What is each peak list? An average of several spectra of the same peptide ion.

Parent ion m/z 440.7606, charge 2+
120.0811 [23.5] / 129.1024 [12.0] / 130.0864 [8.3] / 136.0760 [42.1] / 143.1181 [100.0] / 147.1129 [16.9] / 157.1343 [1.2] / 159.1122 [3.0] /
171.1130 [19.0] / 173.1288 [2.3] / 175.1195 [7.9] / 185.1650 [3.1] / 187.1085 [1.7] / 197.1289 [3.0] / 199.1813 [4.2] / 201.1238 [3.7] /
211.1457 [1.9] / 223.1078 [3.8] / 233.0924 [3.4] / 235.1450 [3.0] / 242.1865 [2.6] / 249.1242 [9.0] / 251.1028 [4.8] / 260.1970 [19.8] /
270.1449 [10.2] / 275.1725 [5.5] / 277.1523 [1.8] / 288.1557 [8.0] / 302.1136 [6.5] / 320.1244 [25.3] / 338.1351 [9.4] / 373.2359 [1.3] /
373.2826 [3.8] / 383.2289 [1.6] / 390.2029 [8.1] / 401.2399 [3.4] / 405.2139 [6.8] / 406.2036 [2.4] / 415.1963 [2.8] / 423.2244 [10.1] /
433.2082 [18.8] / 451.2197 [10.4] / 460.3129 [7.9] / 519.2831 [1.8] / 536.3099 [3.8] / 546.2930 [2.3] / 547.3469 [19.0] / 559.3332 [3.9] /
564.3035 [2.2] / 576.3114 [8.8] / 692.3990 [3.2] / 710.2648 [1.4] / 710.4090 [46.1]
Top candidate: AVYSSLIK - 0.99
Chemical formula: C41H69N9O12 | Explained intensity: 72% | Backbone bonds with an ion: 6 of 7 | Organism: Escherichia coli | Residues whose order the peaks leave open: A1-V2
Labelled peaks: y1-H2O at 129.1024, y1-NH3 at 130.0864, imm. Y at 136.0760, a2 at 143.1181, y1 at 147.1129, b2 at 171.1130, SL-CO internal at 173.1288, SL internal at 201.1238, YS-CO internal at 223.1078, YS-H2O internal at 233.0924, y2-H2O at 242.1865, YS internal at 251.1028, y2 at 260.1970, SSL-H2O internal at 270.1449, SSL internal at 288.1557, YSS-H2O internal at 320.1244, YSS internal at 338.1351, y3 at 373.2826, SSLI internal at 401.2399, YSSL internal at 451.2197, y4 at 460.3129, y5 at 547.3469, y6-H2O at 692.3990, y6 at 710.4090

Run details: Source species: Escherichia coli. Fragmentation was done with HCD.